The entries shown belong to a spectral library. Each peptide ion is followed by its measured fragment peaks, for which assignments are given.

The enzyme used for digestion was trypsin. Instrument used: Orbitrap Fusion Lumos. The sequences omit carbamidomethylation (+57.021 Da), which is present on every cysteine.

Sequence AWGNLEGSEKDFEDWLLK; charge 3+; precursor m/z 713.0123
159.091 134 <imm(W)> | 170.060 26 | 172.071 53 | 175.119 61 | 178.282 43 | 183.112 27 | 183.148 51 | 185.163 27 |
187.086 209 | 199.180 45 | 201.123 80 | 211.144 37 | 212.102 34 | 217.080 24 | 228.135 35 | 229.119 50 |
230.128 163 <a2> | 233.164 74 | 240.133 27 | 242.149 40 | 258.123 120 <b2> | 260.197 91 <y2> | 261.160 47 | 263.139 1000 |
285.156 49 <GNL internal> | 286.141 39 | 294.181 27 | 304.078 105 | 312.155 29 | 324.093 24 | 373.281 34 <y3> | 410.207 123 |
548.199 24 | 559.367 46 <y4> | 674.385 31 <y5> | 698.425 27 | 724.861 25 <y12-H2O(2+)> | 733.863 64 <y12(2+)> | 734.354 26 | 754.319 39 |
785.376 26 | 789.389 30 <y13-H2O(2+)> | 795.365 25 | 798.388 58 <y13(2+)> | 816.396 30 | 817.404 31 | 834.401 44 | 854.924 45 <y14(2+)> |
860.893 30 | 886.368 56 | 931.487 30 | 934.437 25 | 940.462 184 <y16(2+)> | 997.573 44 | 1065.527 64 <y8> | 1066.515 38 |
1115.614 28 | 1162.523 80 | 1193.621 46 <y9> | 1261.590 50 | 1321.558 67 | 1466.730 59 <y12> | 1507.614 24 | 1595.808 33
How sure: 0.98

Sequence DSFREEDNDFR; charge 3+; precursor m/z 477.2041
129.102 343 | 130.049 137 | 130.086 107 | 136.075 199 | 143.117 40 | 147.112 225 | 157.060 59 | 158.092 37 <y1-NH3> |
175.071 344 <a2> | 175.118 232 <y1> | 185.165 33 | 187.143 40 | 201.122 35 | 203.066 95 <b2> | 207.112 69 <SF-CO internal> | 215.139 78 |
226.118 32 | 230.077 38 <DN internal> | 235.109 39 <SF internal> | 243.134 82 | 244.133 51 | 246.181 229 | 249.160 63 | 287.150 60 |
302.112 43 | 304.176 36 <y2-H2O> | 305.162 49 <y2-NH3> | 322.187 1000 <y2> | 428.260 62 | 437.213 128 <y3> | 506.235 33 <b4> | 532.228 66 <y8-NH3(2+)> |
534.242 45 | 540.740 88 <y8(2+)> | 551.258 143 <y4> | 562.256 35 | 570.325 46 | 575.336 55 | 605.271 83 <y9-H2O(2+)> | 605.762 129 <y9-NH3(2+)> |
609.328 33 | 610.334 62 | 614.274 316 <y9(2+)> | 635.279 43 <b5> | 648.784 39 <y10-H2O(2+)> | 649.275 97 <y10-NH3(2+)> | 657.789 91 <y10(2+)> | 666.287 115 <y5> |
677.305 128 | 691.273 43 | 703.409 34 | 708.298 108 | 710.371 62 | 742.266 40 | 746.314 39 <b6-H2O> | 759.291 54 |
764.321 70 <b6> | 795.326 33 <y6> | 825.381 120 | 879.348 65 <b7> | 889.336 59 | 906.359 247 <y7-H2O> | 924.368 47 <y7> | 993.392 75 <b8>
How sure: 0.99

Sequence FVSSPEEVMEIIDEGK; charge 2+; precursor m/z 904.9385
147.113 231 <y1> | 159.077 149 | 159.091 268 | 175.119 368 | 175.415 114 | 178.282 317 | 181.097 114 | 183.149 238 |
185.092 178 | 201.123 226 | 204.134 215 <y2> | 211.145 230 | 215.138 180 | 216.098 124 | 219.149 1000 <a2> | 227.102 272 |
247.144 406 <b2> | 250.119 211 | 272.132 137 | 283.144 130 | 286.148 170 | 294.184 235 | 315.166 152 <y3-H2O> | 330.009 137 |
351.201 177 | 356.145 210 <PEE internal> | 374.173 143 <MEI internal> | 407.869 131 | 497.407 138 | 519.289 140 | 560.663 165 | 561.285 332 <y5> |
564.319 145 | 586.173 172 | 591.290 150 | 624.421 137 | 674.379 238 <y6> | 715.299 244 <PEEVME internal> | 803.417 180 <y7> | 840.469 428 |
847.936 181 | 934.449 398 <y8> | 1031.499 168 | 1033.515 233 <y9> | 1161.238 182 | 1197.612 332 | 1388.666 421 <y12> | 1562.719 199 <y14>
How sure: 0.99

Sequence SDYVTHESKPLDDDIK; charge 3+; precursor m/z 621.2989
157.060 275 | 159.112 649 | 175.071 218 <a2> | 175.119 181 | 183.148 538 | 187.107 1000 | 187.143 151 | 203.066 259 <b2> |
211.144 569 | 230.150 105 | 235.144 150 | 239.113 195 | 246.181 701 | 267.109 116 | 275.208 355 | 326.171 123 <PLD internal> |
340.186 430 | 360.101 118 | 366.130 312 <b3> | 368.156 170 <THE internal> | 408.211 172 <y7(2+)> | 513.291 144 | 526.232 125 | 549.312 220 |
549.650 270 | 570.239 286 | 576.762 142 | 580.826 123 | 605.273 111 <y5> | 612.305 145 | 635.311 118 | 639.318 154 |
644.304 142 | 648.826 282 <y11(2+)> | 653.877 855 | 685.291 114 <b6-H2O> | 686.368 190 | 699.345 432 <y12(2+)> | 707.824 209 | 709.387 254 |
709.890 287 | 718.380 237 | 762.378 139 | 774.941 169 | 805.873 112 | 808.852 179 | 809.367 123 | 815.415 670 <y7> |
823.459 239 | 823.967 269 | 830.413 287 <y14(2+)> | 832.344 160 <b7> | 837.874 180 | 909.515 347 | 919.383 123 <b8> | 964.493 158 |
1025.574 169 | 1030.545 163 <y9> | 1032.537 197 | 1051.482 115 | 1153.527 109 | 1159.597 132 <y10> | 1160.595 188 <y10 13C> | 1306.750 197
How sure: 0.99

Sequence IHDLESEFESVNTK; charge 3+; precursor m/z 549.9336
147.113 106 <y1> | 159.113 61 <SV-CO internal> | 166.061 84 | 171.076 47 | 173.128 55 | 175.119 62 | 185.165 49 | 187.108 49 <SV internal> |
189.087 49 <ES-CO internal> | 199.071 136 <ES-H2O internal> | 201.123 102 <DL-CO internal> | 216.098 74 <NT internal> | 217.082 134 <ES internal> | 229.118 64 <DL internal> | 231.113 74 | 234.123 74 |
248.160 212 <y2> | 249.123 182 <EF-CO internal> | 251.150 318 <b2> | 253.093 104 <HD internal> | 277.118 154 <EF internal> | 301.151 47 <SVN internal> | 344.193 58 <y3-H2O> | 345.176 132 <y3-NH3> |
348.167 77 <b6(2+)> | 362.203 403 <y3> | 364.151 47 <SEF internal> | 366.177 427 <b3> | 394.172 88 | 402.198 52 <SVNT internal> | 403.695 60 | 412.707 48 <y7(2+)> |
434.260 107 | 451.265 54 <a4> | 461.270 189 <y4> | 479.260 209 <b4> | 495.219 168 <HDLE internal> | 530.292 63 <y5-H2O> | 548.303 1000 <y5> | 564.241 101 |
571.319 63 | 580.308 74 <a5> | 582.252 55 | 590.293 47 <b5-H2O> | 593.271 55 | 608.303 400 <b5> | 659.333 289 <y6-H2O> | 660.325 64 <y6-NH3> |
663.330 56 | 677.338 967 <y6> | 692.335 66 | 693.286 61 | 695.334 220 <b6> | 711.293 88 | 778.368 49 | 788.377 55 |
796.379 85 | 805.419 53 | 806.371 374 <b7-H2O> | 824.392 829 <parent(2+)> | 871.445 49 | 935.438 52 <y8-H2O> | 953.440 66 | 971.442 117 <b8>
How sure: 0.99

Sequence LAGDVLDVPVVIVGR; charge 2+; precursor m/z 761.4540
129.102 35 | 136.075 57 | 147.112 21 | 157.133 123 <a2> | 175.118 59 <y1> | 185.128 144 <b2> | 185.164 55 <VL-CO internal> | 187.107 23 |
197.127 36 <VP internal> | 201.123 23 <LD-CO internal> | 213.159 64 <VL internal> | 226.119 21 | 229.117 23 <LD internal> | 232.140 53 <y2> | 239.175 27 | 242.149 50 <b3> |
244.092 101 <AGD internal> | 244.128 23 | 272.123 82 <GDV internal> | 272.171 21 | 288.202 26 | 296.196 65 <VPV internal> | 311.171 23 | 312.155 29 <DVP internal> |
315.166 105 | 328.186 67 <DVL internal> | 331.208 54 <y3> | 339.165 28 <b4-H2O> | 343.160 120 <AGDV internal> | 357.176 231 <b4> | 385.208 46 <GDVL internal> | 409.280 42 <PVVI internal> |
410.238 31 | 411.223 75 <DVPV internal> | 427.261 21 <y4-NH3> | 428.249 125 <a5> | 438.232 27 <b5-H2O> | 444.291 53 <y4> | 456.244 120 <b5> | 500.235 22 |
508.348 31 <PVVIV internal> | 510.290 21 | 524.306 31 | 543.361 38 <y5> | 553.263 28 | 571.273 54 | 599.303 20 | 623.372 21 |
632.317 33 | 670.334 24 | 684.354 51 <b7> | 722.453 36 <y7-NH3> | 739.481 1000 <y7> | 763.358 34 | 838.549 490 <y8> | 950.455 23 |
953.576 691 <y9> | 1021.494 39 | 1066.660 703 <y10> | 1165.728 152 <y11> | 1280.754 45 <y12> | 1337.776 167 <y13> | 1338.755 20 | 1408.810 30 <y14>
How sure: 0.99